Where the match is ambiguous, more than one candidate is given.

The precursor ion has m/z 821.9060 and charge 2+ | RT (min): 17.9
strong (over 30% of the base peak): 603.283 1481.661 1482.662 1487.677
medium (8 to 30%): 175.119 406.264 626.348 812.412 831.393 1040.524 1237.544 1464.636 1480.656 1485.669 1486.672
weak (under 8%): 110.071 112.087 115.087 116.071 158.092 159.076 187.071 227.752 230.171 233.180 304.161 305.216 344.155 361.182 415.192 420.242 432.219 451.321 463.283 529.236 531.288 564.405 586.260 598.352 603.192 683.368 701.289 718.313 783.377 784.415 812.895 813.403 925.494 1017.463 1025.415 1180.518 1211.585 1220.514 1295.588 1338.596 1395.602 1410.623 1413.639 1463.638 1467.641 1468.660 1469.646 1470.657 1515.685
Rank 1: [TMTpro]-TGYGELN[Deamidated]GNAGER
ID confidence: 99%
Chemical formula: C62[13C]7H108N18[15N]2O26
Backbone bonds with an ion: 11 of 12
Protein's organism: Homo sapiens
Measured neutral mass: 1641.797 Da
Explained peaks: R-17 immonium 112.087, y(1)-17 158.092, GE-28 internal 159.076, y(1) 175.119, GE internal 187.071, y(2) 304.161, cleaved tag 305.216, y(3)-17 344.155, y(3) 361.182, b(1) 406.264, y(4)-17 415.192, y(4) 432.219, b(2) 463.283, y(5)-17 529.236, y(6)-17 586.260, a(3) 598.352, y(6) 603.283, b(3) 626.348, b(4) 683.368, y(7)-17 701.289, y(7) 718.313, a(5) 784.415, b(5) 812.412, p-18^2+ 812.895, y(8) 831.393, b(6) 925.494, y(10) 1017.463, b(7) 1040.524, y(11) 1180.518, b(9) 1211.585, y(12)-17 1220.514, y(12) 1237.544

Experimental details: Biological source: Homo sapiens. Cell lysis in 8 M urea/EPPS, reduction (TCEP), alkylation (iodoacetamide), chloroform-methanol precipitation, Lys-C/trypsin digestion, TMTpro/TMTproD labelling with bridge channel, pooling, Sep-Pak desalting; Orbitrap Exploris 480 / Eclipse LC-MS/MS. The sample: material: cells. Digestion: trypsin. Fragmentation | HCD.